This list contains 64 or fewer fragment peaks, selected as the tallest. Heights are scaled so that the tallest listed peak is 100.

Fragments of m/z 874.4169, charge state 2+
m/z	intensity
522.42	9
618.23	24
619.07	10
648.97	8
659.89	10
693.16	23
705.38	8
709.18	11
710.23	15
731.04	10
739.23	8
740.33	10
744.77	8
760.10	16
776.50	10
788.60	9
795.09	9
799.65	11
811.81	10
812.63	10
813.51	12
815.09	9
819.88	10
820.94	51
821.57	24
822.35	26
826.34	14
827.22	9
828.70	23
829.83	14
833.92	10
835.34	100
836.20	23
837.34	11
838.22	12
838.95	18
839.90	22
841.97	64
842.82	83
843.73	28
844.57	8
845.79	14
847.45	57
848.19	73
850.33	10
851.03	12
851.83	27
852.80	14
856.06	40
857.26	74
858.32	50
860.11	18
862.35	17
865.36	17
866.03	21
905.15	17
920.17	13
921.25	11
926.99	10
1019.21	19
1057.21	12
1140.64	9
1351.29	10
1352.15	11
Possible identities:
  HC(cam)VFGQVVEGM(ox)DVVR (confidence 90%)
Precursor error: +0.6 ppm; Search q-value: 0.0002; Measured neutral mass: 1746.819 Da; Residues the ladder does not order: H1-R15
Annotation: 618.23 (y5-17); 865.36 (prec-18^2); 619.07 (y5-17 13C)

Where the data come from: Proteolytic enzyme: trypsin. The spectra were recorded with CID fragmentation. Fragment tolerance: 0.5 m/z.